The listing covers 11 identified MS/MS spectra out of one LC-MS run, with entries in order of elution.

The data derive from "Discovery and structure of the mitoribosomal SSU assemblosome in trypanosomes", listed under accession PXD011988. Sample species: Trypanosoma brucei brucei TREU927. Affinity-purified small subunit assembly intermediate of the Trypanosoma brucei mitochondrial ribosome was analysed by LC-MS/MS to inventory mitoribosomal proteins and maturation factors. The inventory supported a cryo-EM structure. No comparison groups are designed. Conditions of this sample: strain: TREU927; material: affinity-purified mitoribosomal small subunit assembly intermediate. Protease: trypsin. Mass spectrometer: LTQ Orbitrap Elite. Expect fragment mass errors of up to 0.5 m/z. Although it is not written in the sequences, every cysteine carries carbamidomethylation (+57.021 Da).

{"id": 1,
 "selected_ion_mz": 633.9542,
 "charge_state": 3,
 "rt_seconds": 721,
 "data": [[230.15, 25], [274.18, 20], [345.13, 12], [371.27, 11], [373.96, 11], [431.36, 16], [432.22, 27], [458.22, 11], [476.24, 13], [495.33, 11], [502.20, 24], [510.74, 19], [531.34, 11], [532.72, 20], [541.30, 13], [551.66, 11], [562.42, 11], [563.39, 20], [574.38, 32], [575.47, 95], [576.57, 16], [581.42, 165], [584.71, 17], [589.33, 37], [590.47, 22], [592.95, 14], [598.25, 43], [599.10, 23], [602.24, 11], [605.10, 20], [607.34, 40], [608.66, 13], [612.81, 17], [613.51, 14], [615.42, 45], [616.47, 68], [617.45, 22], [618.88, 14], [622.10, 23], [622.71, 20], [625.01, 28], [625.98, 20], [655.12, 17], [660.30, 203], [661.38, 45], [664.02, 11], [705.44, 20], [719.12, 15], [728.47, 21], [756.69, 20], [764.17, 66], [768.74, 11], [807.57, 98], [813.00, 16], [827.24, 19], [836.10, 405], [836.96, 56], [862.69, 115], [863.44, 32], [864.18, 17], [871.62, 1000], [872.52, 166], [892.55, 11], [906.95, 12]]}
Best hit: SAAGSAHPGTDENMANIEK (99%)
Mods: none
Monoisotopic mass: 1898.8429 Da
Precursor mass error: -1.1 ppm
Species: Trypanosoma brucei
Fragment assignments: 230.15 [b(3)], 574.38 [y(5)], 575.47 [y(17)-H2O 3+], 581.42 [y(17) 3+], 598.25 [b(13) 2+], 728.47 [y(13) 2+], 764.17 [y(14) 2+], 807.57 [y(15) 2+], 836.10 [y(16) 2+], 862.69 [y(17)-H2O 2+], 871.62 [y(17) 2+]

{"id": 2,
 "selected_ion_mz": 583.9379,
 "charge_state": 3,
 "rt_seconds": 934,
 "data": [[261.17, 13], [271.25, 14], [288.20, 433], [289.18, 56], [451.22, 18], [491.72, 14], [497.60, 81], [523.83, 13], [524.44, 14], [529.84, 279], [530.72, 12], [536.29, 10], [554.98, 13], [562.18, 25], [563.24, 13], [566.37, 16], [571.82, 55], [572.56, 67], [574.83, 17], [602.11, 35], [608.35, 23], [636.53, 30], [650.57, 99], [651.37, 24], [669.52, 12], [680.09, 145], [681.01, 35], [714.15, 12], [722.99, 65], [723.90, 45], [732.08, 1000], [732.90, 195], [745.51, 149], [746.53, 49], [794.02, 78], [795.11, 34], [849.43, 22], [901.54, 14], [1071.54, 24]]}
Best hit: YPMSEHRPGEYDIR (99%)
Mods: none
Monoisotopic mass: 1748.7941 Da
Precursor mass error: -1.2 ppm
Species: Trypanosoma brucei
Fragment assignments: 288.20 [y(2)], 497.60 [y(12) 3+], 529.84 [y(13) 3+], 571.82 [y(9) 2+], 608.35 [b(5)], 636.53 [y(10) 2+], 680.09 [y(11) 2+], 722.99 [b(12)-H2O 2+], 732.08 [b(12) 2+], 745.51 [y(12) 2+ or b(6)], 794.02 [y(13) 2+], 849.43 [y(7)], 901.54 [b(7)]

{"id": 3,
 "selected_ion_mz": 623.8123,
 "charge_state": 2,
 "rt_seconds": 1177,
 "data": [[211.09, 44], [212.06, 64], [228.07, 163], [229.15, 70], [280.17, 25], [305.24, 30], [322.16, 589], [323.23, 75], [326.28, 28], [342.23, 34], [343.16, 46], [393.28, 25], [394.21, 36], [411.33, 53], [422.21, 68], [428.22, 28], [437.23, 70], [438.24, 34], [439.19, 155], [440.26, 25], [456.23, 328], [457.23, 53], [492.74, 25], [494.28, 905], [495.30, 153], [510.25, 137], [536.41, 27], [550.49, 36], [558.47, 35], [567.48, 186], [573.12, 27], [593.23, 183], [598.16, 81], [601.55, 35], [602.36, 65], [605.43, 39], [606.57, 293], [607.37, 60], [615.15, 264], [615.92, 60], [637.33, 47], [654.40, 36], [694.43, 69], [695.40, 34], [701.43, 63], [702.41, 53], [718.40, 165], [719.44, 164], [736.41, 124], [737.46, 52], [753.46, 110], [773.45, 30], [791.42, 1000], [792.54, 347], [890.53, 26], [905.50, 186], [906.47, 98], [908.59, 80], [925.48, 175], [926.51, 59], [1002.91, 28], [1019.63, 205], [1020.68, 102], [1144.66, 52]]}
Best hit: INNNPTVGDFR (99%)
Mods: none
Monoisotopic mass: 1245.6102 Da
Precursor mass error: -0.1 ppm
Species: Trypanosoma brucei
Fragment assignments: 211.09 [b(2)-NH3], 228.07 [b(2)], 305.24 [y(2)-NH3], 322.16 [y(2)], 342.23 [b(3)], 428.22 [a(4)], 437.23 [y(3)], 439.19 [b(4)-NH3], 440.26 [b(4)-NH3 iso1], 456.23 [b(4)], 457.23 [b(4) iso1], 494.28 [y(4)], 495.30 [y(4) iso1], 510.25 [y(9) 2+], 567.48 [y(10) 2+], 593.23 [y(5)], 615.15 [precursor-H2O 2+], 637.33 [b(6)-NH3], 654.40 [b(6)], 694.43 [y(6)], 695.40 [y(6) iso1], 736.41 [b(7)-NH3], 737.46 [b(7)-NH3 iso1], 753.46 [b(7)], 773.45 [y(7)-H2O], 791.42 [y(7)], 792.54 [y(7) iso1], 905.50 [y(8)], 906.47 [y(8) iso1], 925.48 [b(9)], 926.51 [b(9) iso1], 1019.63 [y(9)], 1020.68 [y(9) iso1]

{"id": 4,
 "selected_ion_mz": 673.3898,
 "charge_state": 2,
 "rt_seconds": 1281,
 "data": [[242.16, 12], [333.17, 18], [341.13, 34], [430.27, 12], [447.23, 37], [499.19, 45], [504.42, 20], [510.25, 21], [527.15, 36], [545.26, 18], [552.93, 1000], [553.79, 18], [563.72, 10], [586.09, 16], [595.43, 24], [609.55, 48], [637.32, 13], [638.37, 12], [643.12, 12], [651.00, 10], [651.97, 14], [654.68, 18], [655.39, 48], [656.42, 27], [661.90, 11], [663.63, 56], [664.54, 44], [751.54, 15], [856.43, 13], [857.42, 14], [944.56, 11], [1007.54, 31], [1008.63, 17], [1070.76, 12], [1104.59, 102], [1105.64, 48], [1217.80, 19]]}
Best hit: KLPPTVDTYALK (90%)
Mods: none
Monoisotopic mass: 1344.7653 Da
Precursor mass error: -0.2 ppm
Species: Trypanosoma brucei
Fragment assignments: 504.42 [y(9) 2+], 552.93 [y(10) 2+], 595.43 [y(5)], 609.55 [y(11) 2+], 751.54 [b(7)], 1007.54 [y(9)], 1008.63 [y(9) iso1], 1104.59 [y(10)], 1105.64 [y(10) iso1]

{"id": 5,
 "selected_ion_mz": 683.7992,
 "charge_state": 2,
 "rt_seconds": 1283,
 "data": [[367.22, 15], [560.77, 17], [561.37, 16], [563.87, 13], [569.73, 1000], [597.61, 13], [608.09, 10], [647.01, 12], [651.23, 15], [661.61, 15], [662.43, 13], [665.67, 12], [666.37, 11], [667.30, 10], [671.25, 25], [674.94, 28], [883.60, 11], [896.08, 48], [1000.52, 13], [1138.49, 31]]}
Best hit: DIPNEDNAMYGK (90%)
Mods: none
Monoisotopic mass: 1365.5871 Da
Precursor mass error: -2.4 ppm
Species: Trypanosoma brucei
Fragment assignments: 674.94 [precursor-H2O 2+], 1000.52 [b(9)], 1138.49 [y(10)]

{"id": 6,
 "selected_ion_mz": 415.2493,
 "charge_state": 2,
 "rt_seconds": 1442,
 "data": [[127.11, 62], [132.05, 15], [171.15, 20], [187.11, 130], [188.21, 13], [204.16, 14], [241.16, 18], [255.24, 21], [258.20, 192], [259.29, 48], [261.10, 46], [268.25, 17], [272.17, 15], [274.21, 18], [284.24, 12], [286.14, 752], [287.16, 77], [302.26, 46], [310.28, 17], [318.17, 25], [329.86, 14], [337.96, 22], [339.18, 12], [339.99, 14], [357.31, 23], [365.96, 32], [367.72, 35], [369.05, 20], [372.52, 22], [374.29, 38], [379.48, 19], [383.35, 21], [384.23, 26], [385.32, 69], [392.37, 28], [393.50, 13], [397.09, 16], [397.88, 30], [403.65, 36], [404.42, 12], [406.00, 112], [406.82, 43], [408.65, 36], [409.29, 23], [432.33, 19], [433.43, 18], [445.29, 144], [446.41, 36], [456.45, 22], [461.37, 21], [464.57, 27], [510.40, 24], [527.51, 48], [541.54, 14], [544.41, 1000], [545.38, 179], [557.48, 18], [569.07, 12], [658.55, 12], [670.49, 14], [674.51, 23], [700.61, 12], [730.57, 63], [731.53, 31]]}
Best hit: VWVALGGK (99%)
Mods: none
Monoisotopic mass: 828.4858 Da
Precursor mass error: -2.1 ppm
Species: Trypanosoma brucei
Fragment assignments: 187.11 [y(2)-NH3], 258.20 [a(2)], 261.10 [y(3)], 286.14 [b(2)], 374.29 [y(4)], 385.32 [b(3)], 406.00 [precursor-H2O 2+], 445.29 [y(5)], 446.41 [y(5) iso1], 456.45 [b(4)], 544.41 [y(6)], 545.38 [y(6) iso1], 730.57 [y(7)], 731.53 [y(7) iso1]

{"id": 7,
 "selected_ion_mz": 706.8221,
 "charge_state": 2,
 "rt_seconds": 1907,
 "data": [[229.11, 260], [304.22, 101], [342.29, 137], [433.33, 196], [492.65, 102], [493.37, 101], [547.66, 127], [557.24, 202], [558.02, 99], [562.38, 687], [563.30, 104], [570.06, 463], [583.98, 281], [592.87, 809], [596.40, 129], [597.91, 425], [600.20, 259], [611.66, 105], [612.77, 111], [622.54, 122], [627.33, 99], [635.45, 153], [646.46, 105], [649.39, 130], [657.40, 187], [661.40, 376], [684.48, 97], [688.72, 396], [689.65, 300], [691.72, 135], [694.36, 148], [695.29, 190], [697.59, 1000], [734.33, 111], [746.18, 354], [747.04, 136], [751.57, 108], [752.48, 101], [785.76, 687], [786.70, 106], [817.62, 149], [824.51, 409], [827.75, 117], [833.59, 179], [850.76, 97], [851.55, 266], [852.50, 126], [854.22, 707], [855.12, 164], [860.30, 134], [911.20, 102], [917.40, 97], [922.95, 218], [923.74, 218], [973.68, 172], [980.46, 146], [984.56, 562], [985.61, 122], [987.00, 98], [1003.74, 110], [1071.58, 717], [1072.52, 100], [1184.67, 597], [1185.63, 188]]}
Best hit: VELSCYVEEER (99%)
Mods: only the fixed ones
Monoisotopic mass: 1411.6289 Da
Precursor mass error: +0.5 ppm
Species: Trypanosoma brucei
Fragment assignments: 229.11 [b(2)], 304.22 [y(2)], 342.29 [b(3)], 433.33 [y(3)], 562.38 [y(4)], 563.30 [y(4) iso1], 592.87 [y(9) 2+], 657.40 [y(10) 2+], 661.40 [y(5)], 697.59 [precursor-H2O 2+], 824.51 [y(6)], 833.59 [b(7)-H2O], 851.55 [b(7)], 852.50 [b(7) iso1], 980.46 [b(8)], 984.56 [y(7)], 985.61 [y(7) iso1], 1071.58 [y(8)], 1072.52 [y(8) iso1], 1184.67 [y(9)], 1185.63 [y(9) iso1]

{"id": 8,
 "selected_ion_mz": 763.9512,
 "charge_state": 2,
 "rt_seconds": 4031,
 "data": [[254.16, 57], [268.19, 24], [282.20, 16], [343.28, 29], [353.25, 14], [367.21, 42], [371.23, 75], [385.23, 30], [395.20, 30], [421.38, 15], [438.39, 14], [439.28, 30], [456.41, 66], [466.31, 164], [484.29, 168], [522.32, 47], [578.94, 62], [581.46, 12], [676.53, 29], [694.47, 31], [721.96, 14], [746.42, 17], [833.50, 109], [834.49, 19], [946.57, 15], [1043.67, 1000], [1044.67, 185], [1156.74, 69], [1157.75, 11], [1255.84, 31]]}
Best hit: ATVVLPLPDLYGIR (90%)
Mods: none
Monoisotopic mass: 1525.8868 Da
Precursor mass error: +0.7 ppm
Species: Trypanosoma brucei
Fragment assignments: 254.16 [b(3)-H2O], 343.28 [a(4)], 353.25 [b(4)-H2O], 371.23 [b(4)], 456.41 [a(5)], 466.31 [b(5)-H2O], 484.29 [b(5)], 522.32 [y(9) 2+], 578.94 [y(10) 2+], 581.46 [b(6)], 676.53 [b(7)-H2O], 694.47 [b(7)], 833.50 [y(7)], 834.49 [y(7) iso1], 946.57 [y(8)], 1043.67 [y(9)], 1044.67 [y(9) iso1], 1156.74 [y(10)], 1157.75 [y(10) iso1], 1255.84 [y(11)]

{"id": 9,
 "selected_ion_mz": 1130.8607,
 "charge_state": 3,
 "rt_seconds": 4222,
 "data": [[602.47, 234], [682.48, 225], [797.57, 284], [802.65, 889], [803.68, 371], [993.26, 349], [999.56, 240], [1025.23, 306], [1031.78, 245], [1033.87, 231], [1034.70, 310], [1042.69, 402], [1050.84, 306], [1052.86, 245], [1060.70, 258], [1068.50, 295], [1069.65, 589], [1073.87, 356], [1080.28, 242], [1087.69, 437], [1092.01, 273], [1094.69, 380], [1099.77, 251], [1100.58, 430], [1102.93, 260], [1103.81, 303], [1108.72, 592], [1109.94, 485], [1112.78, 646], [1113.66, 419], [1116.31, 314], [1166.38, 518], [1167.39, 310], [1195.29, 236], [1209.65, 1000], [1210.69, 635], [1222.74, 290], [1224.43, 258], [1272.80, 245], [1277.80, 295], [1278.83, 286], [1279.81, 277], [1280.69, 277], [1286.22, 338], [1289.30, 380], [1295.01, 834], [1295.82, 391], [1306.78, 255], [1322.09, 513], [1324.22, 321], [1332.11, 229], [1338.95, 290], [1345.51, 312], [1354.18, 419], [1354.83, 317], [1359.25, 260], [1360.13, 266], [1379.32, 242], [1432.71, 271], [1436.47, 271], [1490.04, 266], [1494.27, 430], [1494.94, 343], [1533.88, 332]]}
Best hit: YAGIDDNPTITYKPWDTTEPLMADYGWTR (90%)
Mods: none
Monoisotopic mass: 3389.5551 Da
Precursor mass error: +1.5 ppm
Species: Trypanosoma brucei
Fragment assignments: 682.48 [y(5)], 797.57 [y(6)], 999.56 [y(8)], 1033.87 [y(17) 2+ or y(26) 3+], 1052.86 [y(27) 3+], 1060.70 [b(10)], 1166.38 [y(19) 2+], 1209.65 [y(10)], 1210.69 [y(10) iso1], 1222.74 [y(20) 2+], 1322.09 [y(22) 2+], 1436.47 [y(24) 2+ or b(25) 2+]

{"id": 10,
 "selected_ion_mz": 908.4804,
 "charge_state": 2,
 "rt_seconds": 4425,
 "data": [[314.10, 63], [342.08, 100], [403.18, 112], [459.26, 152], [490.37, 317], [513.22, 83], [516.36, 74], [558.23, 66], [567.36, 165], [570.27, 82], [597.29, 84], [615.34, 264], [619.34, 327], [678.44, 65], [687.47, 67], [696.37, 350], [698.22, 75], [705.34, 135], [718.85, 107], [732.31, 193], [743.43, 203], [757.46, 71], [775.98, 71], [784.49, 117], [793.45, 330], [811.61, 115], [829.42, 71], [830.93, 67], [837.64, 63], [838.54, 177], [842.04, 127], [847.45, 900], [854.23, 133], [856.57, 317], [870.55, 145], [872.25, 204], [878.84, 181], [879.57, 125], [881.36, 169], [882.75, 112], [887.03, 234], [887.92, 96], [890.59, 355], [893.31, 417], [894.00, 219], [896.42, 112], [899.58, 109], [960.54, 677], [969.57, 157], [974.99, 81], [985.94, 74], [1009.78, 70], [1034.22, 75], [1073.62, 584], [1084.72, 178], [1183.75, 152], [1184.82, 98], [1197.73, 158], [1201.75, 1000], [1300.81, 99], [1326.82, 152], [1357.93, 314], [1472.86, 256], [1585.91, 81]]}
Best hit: MVLDGVQLLDIESIDR (99%)
Mods: none
Monoisotopic mass: 1814.9448 Da
Precursor mass error: +0.8 ppm
Species: Trypanosoma brucei
Fragment assignments: 403.18 [y(3)], 459.26 [b(4)], 490.37 [y(4)], 516.36 [b(5)], 597.29 [b(6)-H2O], 615.34 [b(6)], 619.34 [y(5)], 732.31 [y(6)], 743.43 [b(7)], 784.49 [y(14)-H2O 2+], 793.45 [y(14) 2+], 829.42 [y(7)-H2O], 838.54 [b(8)-H2O], 847.45 [y(7)], 856.57 [b(8)], 899.58 [precursor-H2O 2+], 960.54 [y(8)], 969.57 [b(9)], 1073.62 [y(9)], 1084.72 [b(10)], 1183.75 [y(10)-H2O], 1184.82 [y(10)-H2O iso1], 1197.73 [b(11)], 1201.75 [y(10)], 1300.81 [y(11)], 1326.82 [b(12)], 1357.93 [y(12)], 1472.86 [y(13)], 1585.91 [y(14)]

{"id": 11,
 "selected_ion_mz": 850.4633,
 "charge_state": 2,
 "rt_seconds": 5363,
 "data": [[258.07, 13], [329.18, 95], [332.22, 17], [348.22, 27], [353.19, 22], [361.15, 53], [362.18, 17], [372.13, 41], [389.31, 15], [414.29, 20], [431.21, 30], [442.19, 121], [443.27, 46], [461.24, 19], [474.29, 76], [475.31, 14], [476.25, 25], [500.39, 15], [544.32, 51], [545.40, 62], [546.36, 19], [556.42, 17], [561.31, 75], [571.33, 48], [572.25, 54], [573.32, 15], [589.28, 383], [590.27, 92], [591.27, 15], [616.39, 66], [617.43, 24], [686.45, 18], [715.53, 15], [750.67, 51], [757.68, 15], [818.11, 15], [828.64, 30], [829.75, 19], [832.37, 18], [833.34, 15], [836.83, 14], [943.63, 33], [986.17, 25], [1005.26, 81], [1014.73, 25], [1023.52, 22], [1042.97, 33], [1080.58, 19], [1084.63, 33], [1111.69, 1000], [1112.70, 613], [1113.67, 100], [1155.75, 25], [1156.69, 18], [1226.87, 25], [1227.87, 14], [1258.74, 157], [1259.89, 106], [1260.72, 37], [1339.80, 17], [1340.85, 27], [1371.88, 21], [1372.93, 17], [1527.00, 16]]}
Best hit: AEQLFPADLVAALWR (99%)
Mods: none
Monoisotopic mass: 1698.9093 Da
Precursor mass error: +1.6 ppm
Species: Trypanosoma brucei
Fragment assignments: 329.18 [b(3)], 361.15 [y(2)], 362.18 [y(2) iso1], 414.29 [a(4)], 442.19 [b(4)], 443.27 [b(4) iso1], 474.29 [y(3)], 475.31 [y(3) iso1], 545.40 [y(4)], 546.36 [y(4) iso1], 561.31 [a(5)], 571.33 [b(5)-H2O], 572.25 [b(5)-NH3], 573.32 [b(5)-NH3 iso1], 589.28 [b(5)], 590.27 [b(5) iso1], 616.39 [y(5)], 617.43 [y(5) iso1], 750.67 [y(13) 2+], 828.64 [y(7)], 829.75 [y(7) iso1], 943.63 [y(8)], 1014.73 [y(9)], 1084.63 [b(10)], 1111.69 [y(10)], 1112.70 [y(10) iso1], 1155.75 [b(11)], 1156.69 [b(11) iso1], 1226.87 [b(12)], 1227.87 [b(12) iso1], 1258.74 [y(11)], 1259.89 [y(11) iso1], 1339.80 [b(13)], 1371.88 [y(12)], 1372.93 [y(12) iso1]